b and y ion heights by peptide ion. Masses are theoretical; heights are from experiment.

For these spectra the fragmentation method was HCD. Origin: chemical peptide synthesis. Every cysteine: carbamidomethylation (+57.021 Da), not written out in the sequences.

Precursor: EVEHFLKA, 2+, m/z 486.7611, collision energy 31
218.150	100	y2
229.118	31	b2
308.184	28	y5 2+
331.234	23	y3
372.706	12	y6 2+
422.240	12	y7 2+
442.237	72	b7 2+
478.302	23	y4
495.220	42	b4
615.361	58	y5
642.288	69	b5
744.404	62	y6
755.372	44	b6

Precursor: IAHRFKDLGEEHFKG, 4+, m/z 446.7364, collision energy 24
185.128	13	b2
244.634	7	y4 2+
309.156	13	y5 2+
351.203	7	y3
434.743	7	b7 2+
488.262	13	y4
533.939	80	y13 3+
557.618	100	y14 3+
584.317	20	b10 2+

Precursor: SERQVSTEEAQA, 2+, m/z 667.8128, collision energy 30
217.082	4	b2
218.114	44	y2
289.151	14	y3
373.183	9	b3
418.193	3	y4
459.220	19	b8 2+
501.242	13	b4
523.741	57	b9 2+
559.260	29	b10 2+
559.775	6	y10 2+
600.310	57	b5
623.289	3	b11 2+
687.342	31	b6
788.390	28	b7
917.432	61	b8
1046.475	100	b9
1117.512	95	b10

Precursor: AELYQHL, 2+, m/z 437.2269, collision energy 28
132.102	3	y1
201.087	90	b2
269.161	73	y2
280.645	7	y4 2+
314.171	7	b3
337.187	11	y5 2+
397.219	20	y3
560.283	62	y4
673.367	100	y5
802.409	10	y6

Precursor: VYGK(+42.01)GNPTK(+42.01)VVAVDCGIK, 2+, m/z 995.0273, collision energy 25
147.113	5	y1
263.139	3	b2
317.218	2	y3
477.249	12	y4
490.266	23	b4
547.287	9	b5
592.276	35	y5
661.330	35	b6
664.866	10	y12 2+
691.344	12	y6
699.393	1	b13 2+
721.887	3	y13 2+
762.381	40	y7
835.451	7	y15 2+
859.431	2	b8
861.450	38	y8
863.961	56	y16 2+
945.493	16	y17 2+
960.518	34	y9
1029.536	12	b9
1128.605	19	b10
1130.624	12	y10
1227.673	15	b11
1231.672	6	y11
1298.710	8	b12
1328.724	100	y12
1397.779	12	b13
1442.767	14	y13
1499.789	40	y14
1512.806	2	b14
1726.916	2	y16

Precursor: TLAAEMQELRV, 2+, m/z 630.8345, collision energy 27
118.086	1	y1
215.139	52	b2
274.187	11	y2
286.176	29	b3
357.213	8	b4
387.271	6	y3
452.731	3	y7 2+
488.250	3	y8 2+
516.314	10	y4
523.769	7	y9 2+
572.295	6	b10 2+
580.311	3	y10 2+
617.296	2	b6
644.373	19	y5
745.355	1	b7
775.413	36	y6
874.398	2	b8
904.456	34	y7
975.493	47	y8
1046.530	100	y9
1159.614	1	y10

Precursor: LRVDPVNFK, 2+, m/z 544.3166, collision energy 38
147.113	26	y1
242.648	4	b4 2+
270.192	7	b2
291.174	5	b5 2+
294.181	25	y2
369.261	3	b3
408.224	11	y3
484.288	100	b4
507.293	1	y4
581.341	21	b5
604.345	9	y5
680.409	19	b6
794.452	28	b7
941.520	1	b8

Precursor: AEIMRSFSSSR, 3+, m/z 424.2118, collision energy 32
175.119	10	y1
201.087	15	b2
262.151	2	y2
349.183	4	y3
413.712	6	y7 2+
436.215	9	y4
479.232	36	y8 2+
535.774	100	y9 2+
583.283	4	y5
600.296	26	y10 2+
670.315	11	y6

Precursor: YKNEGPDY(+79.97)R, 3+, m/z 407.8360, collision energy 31
136.074	93	imm. Y
175.119	10	y1
268.129	1	b4 2+
292.166	7	b2
296.640	4	b5 2+
315.618	76	y4 2+
344.129	8	y5 2+
406.208	7	b3
418.149	100	y2
529.719	22	y8 2+
533.176	89	y3
592.273	6	b5
630.228	56	y4
687.250	21	y5
816.292	4	y6
930.335	10	y7

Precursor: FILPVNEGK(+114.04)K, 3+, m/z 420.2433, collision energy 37
147.113	18	y1
195.129	4	y2 2+
261.160	100	b2
374.244	20	b3
389.251	38	y2
443.243	26	y7 2+
446.272	60	y3
471.297	9	b4
575.315	38	y4
689.358	92	y5
788.426	50	y6
885.479	22	y7

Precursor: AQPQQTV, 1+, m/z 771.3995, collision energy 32
118.086	4	y1
200.103	11	b2
219.134	2	y2
297.156	2	b3
347.193	18	y3
425.214	3	b4
475.251	3	y4
553.273	3	b5
572.304	100	y5
654.321	3	b6